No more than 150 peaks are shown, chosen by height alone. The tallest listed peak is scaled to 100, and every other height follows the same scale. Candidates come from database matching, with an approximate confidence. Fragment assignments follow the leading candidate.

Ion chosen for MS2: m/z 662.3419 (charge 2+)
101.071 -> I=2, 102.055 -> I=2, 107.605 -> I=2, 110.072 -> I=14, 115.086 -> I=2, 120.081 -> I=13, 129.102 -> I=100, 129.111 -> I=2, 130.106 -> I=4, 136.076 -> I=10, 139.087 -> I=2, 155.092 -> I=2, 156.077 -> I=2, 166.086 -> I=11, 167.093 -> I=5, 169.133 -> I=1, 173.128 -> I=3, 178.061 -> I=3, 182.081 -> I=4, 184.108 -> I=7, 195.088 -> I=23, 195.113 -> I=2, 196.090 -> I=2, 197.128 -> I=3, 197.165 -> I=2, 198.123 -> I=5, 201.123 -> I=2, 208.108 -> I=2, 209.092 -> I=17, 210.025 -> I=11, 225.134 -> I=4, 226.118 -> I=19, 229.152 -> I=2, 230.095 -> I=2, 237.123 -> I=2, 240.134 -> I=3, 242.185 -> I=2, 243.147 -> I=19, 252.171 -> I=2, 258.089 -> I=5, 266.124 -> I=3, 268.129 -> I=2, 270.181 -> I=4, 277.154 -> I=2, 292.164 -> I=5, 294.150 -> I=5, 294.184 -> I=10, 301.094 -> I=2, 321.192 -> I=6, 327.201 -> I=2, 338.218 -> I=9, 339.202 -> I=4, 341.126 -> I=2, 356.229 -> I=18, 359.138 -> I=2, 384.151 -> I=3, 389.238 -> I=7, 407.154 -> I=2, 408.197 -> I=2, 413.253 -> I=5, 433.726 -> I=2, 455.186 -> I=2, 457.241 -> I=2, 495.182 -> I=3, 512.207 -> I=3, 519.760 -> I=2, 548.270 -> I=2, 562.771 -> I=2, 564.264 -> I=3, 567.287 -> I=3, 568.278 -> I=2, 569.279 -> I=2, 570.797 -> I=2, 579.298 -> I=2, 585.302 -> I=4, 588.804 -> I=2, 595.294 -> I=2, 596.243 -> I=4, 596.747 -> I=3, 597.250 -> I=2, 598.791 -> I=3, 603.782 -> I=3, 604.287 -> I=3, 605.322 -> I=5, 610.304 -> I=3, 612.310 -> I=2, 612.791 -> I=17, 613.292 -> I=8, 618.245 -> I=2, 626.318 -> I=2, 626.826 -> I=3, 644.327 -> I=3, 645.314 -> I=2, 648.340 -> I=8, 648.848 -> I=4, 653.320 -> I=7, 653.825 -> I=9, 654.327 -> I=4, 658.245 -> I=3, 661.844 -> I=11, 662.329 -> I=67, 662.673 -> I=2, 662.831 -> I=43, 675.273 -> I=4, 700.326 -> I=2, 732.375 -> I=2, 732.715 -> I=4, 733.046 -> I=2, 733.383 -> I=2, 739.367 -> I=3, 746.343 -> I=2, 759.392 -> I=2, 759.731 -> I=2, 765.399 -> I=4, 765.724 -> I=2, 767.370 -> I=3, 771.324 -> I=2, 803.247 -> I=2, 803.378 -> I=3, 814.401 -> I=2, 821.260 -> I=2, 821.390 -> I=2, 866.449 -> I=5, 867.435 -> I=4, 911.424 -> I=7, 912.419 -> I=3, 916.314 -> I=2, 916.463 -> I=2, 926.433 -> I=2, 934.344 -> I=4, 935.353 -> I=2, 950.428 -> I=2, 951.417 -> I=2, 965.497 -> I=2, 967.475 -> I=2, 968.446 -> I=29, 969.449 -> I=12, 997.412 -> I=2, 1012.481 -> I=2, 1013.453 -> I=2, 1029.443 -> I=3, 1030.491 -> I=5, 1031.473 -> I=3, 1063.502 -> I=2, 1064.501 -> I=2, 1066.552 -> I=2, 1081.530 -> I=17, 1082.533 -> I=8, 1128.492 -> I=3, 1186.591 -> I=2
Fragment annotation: immonium Q (101.071) | immonium F (120.081) | immonium Y (136.076) | y1 (166.086) | b2-H2O (225.134) | b2-NH3 (226.118) | b2 (243.147) | y2-NH3 (277.154) | y2 (294.184) | b3-H2O (338.218) | b3-NH3 (339.202) | b3 (356.229) | internal GPND (384.151) | internal DQY (407.154) | b4 (413.253) | internal PNDQ (455.186) | y3 (457.241) | y4-NH3 (568.278) | y4-NH3 iso1 (569.279) | b10-H2O²⁺ (570.797) | y4 (585.302) | y10²⁺ (605.322) | prec-H2O²⁺ (653.320) | prec-NH3²⁺ (653.825) | prec-NH3²⁺ iso1 (654.327) | y5 (700.326) | b7 (739.367) | internal PNDQYK (746.343) | b8 (867.435) | y7 (911.424) | y7 iso1 (912.419) | y8-H2O (950.428) | y8-NH3 (951.417) | y8 (968.446) | y8 iso1 (969.449) | b9-H2O (1012.481) | b9-NH3 (1013.453) | b9 (1030.491) | y9-H2O (1063.502) | y9-NH3 (1064.501) | y9 (1081.530) | y9 iso1 (1082.533)
Suggested sequence: NKLGPNDQYKF (90%)
Mods: none | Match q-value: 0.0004 | Species: Homo sapiens | Precursor neutral mass: 1322.669 Da

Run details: The specimen is from Homo sapiens. Conditions of this sample: material: prefrontal cortex, sarkosyl-insoluble filament extract; clinical group: FTLD-TDP type C; extract: sarkosyl-insoluble, chymotrypsin digest; fraction: 3. Peptides were generated by digestion with chymotrypsin. Instrument: Q Exactive Plus; fragmentation: HCD.